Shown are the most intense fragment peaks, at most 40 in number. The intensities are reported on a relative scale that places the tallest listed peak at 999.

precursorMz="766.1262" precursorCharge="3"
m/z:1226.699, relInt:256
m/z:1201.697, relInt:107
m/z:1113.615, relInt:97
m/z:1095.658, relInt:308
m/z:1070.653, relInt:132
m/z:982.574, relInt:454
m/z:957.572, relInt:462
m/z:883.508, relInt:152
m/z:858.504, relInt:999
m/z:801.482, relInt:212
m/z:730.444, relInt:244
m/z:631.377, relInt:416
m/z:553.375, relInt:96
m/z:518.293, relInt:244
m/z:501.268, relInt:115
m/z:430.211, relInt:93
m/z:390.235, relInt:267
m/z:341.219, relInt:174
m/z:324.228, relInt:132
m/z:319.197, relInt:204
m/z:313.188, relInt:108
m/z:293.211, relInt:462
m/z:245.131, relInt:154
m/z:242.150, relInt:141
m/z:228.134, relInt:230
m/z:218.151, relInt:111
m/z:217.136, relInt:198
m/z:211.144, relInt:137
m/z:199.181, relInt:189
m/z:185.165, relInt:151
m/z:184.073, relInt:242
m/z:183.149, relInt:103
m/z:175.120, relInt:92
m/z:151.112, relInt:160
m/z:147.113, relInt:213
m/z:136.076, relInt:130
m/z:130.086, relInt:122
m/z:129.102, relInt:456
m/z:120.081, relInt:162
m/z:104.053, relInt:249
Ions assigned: 104.053 imm. M, 129.102 y1-H2O, 130.086 y1-NH3, 147.113 y1, 183.149 internal PI-CO, 211.144 internal PI, 217.136 internal IM-CO, 218.151 y2, 228.134 internal VGA, 242.150 internal LQ, 245.131 internal IM, 313.188 internal LQA, 319.197 y3, 324.228 internal PII, 341.219 internal VLQ, 390.235 y4, 430.211 internal IGC[Carbamidomethyl]V, 501.268 y5-NH3, 518.293 y5, 553.375 b5, 631.377 y6, 730.444 y7, 801.482 y8, 858.504 y9, 883.508 b8, 957.572 y10, 982.574 b9, 1070.653 y11, 1095.658 b10, 1201.697 y12, 1226.699 b11
Interpretation: KTPIIIGC[Carbamidomethyl]VIMIVGAVLQATAK [highly likely]
Mass error: +6.3 ppm
Bond coverage: 15 of 21
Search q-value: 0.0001
Source protein: Hexose transporter (cdt-2, Q7SD12)
Precursor neutral mass: 2295.357 Da

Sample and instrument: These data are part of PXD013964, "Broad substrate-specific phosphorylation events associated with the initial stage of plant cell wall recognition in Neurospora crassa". Organism(s): Neurospora crassa. Sample details: strain: FGSC 2489; genotype: wild type; medium: Vogel's salts, pre-grown on 2% sucrose; treatment: glucomannodextrins; dose: 2 mM; time: 2 minute. Protein cleavage by trypsin. Analysis was carried out on Q Exactive.